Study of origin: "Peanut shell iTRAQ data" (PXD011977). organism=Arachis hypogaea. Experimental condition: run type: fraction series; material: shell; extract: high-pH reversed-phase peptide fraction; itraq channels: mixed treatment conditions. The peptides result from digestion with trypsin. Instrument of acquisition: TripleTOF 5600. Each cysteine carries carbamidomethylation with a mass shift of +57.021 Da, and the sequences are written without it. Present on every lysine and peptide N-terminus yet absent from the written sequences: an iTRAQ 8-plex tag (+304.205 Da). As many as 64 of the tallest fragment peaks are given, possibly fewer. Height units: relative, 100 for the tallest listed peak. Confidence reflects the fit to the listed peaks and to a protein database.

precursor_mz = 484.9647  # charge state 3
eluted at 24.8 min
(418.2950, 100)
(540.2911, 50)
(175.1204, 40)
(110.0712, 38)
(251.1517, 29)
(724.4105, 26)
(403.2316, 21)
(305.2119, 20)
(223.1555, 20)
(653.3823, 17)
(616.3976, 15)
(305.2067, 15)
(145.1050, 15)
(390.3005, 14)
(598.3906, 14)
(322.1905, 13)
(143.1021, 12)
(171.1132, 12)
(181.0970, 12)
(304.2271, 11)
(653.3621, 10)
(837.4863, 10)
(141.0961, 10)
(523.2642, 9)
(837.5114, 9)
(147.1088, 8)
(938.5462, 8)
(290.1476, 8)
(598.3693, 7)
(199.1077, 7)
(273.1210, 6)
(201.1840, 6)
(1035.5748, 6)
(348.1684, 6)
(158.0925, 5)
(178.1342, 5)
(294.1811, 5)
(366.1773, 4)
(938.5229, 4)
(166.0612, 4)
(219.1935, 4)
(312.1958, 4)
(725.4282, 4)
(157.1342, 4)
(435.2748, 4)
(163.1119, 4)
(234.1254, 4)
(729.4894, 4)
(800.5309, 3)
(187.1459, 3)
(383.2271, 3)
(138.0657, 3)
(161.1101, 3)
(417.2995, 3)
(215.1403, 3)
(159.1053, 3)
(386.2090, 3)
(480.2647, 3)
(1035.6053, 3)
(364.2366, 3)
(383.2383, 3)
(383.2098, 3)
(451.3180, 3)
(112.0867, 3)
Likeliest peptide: IPTLAIHLDR (prob. 99%)
Modifications: only the fixed ones
Molecular formula: C59[13C]7H113N18[15N]O17
Monoisotopic mass: 1451.8767 Da
Mass error: -3.0 ppm
Explained intensity: 75%
Backbone bonds with an ion: 9 of 9
Fragment matches: immonium H = 110.0712, immonium R-NH3 = 112.0867, y_1-NH3 = 158.0925, internal PT-CO = 171.1132, y_1 = 175.1204, internal PT-H2O = 181.0970, internal TL-CO = 187.1459, internal PT = 199.1077, internal TL = 215.1403, internal IH-CO = 223.1555, internal IH = 251.1517, y_2-NH3 = 273.1210, y_2 = 290.1476, internal PTL-H2O = 294.1811, whole tag = 305.2119, internal PTL = 312.1958, internal AIH = 322.1905, internal IHL = 364.2366, internal HLD = 366.1773, y_3-NH3 = 386.2090, a_1 = 390.3005, y_3 = 403.2316, b_1 = 418.2950, internal LAIH = 435.2748, y_4-NH3 = 523.2642, y_4 = 540.2911, b_3-H2O = 598.3906, b_3 = 616.3976, y_5 = 653.3823, y_6 = 724.4105, b_4 = 729.4894, b_5 = 800.5309, y_7 = 837.4863, y_8 = 938.5462, y_9 = 1035.6053